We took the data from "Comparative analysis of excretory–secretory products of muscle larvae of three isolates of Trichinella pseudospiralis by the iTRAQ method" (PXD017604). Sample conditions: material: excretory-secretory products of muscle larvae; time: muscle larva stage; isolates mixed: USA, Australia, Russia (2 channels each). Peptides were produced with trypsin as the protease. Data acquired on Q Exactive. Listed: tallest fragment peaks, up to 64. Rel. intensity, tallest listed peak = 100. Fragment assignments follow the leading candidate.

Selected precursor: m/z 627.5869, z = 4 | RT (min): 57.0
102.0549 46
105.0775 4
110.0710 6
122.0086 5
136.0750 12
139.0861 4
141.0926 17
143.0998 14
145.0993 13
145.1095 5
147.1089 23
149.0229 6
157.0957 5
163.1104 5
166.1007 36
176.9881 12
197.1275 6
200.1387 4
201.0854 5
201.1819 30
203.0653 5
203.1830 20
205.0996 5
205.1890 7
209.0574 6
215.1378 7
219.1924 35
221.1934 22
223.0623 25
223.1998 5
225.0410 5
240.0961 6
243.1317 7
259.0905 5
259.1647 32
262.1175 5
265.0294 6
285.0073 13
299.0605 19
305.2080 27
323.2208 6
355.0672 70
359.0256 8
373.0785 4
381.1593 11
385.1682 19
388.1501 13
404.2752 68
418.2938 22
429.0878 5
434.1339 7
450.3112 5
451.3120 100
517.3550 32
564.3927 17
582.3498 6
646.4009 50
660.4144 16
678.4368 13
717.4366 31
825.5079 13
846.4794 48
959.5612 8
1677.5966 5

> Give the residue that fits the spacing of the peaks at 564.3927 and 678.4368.
The match is asparagine (N): gap 114.0441, residue mass 114.0429.

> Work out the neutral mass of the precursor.
2506.318 Da, the result of (m/z minus 1.00728) times 4.

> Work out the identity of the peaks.
imm. E = 102.0549; tag ion = 305.2080; b1 = 404.2752; y1 = 451.3120; b2 = 517.3550; y2 = 564.3927; b3 = 646.4009; y3 = 678.4368; b4 = 717.4366; y4 = 825.5079; b5 = 846.4794; b6 = 959.5612

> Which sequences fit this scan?
(itraq8)-VLEAELC(mmts)DSSTLAFNIK(itraq8) (confidence 99%)